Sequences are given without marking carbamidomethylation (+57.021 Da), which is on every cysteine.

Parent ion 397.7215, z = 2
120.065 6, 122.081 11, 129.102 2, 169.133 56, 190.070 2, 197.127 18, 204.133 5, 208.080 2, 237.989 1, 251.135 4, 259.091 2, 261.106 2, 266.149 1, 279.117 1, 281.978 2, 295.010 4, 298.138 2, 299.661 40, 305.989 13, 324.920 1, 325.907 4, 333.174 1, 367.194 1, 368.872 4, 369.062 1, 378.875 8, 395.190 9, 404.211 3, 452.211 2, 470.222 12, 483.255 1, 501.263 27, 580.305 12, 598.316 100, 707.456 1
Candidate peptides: {"PVPPAEGK": 0.99}
Chemical formula: C36H59N9O11; Error: -6.2 ppm; Share of listed intensity explained: 79%; Bond coverage: 5 of 7; Measured neutral mass: 793.428 Da
Fragment ions: {"y1-H2O": 129.102, "a2": 169.133, "b2": 197.127, "y2": 204.133, "y5 2+": 251.135, "int PPA": 266.149, "int PAE": 298.138, "y6 2+": 299.661, "y3": 333.174, "int PPAE": 395.190, "y4": 404.211, "int PPAEG": 452.211, "y5-H2O": 483.255, "y5": 501.263, "y6-H2O": 580.305, "y6": 598.316}

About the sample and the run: The origin of the sample is Homo sapiens. Precursor fragmentation: HCD.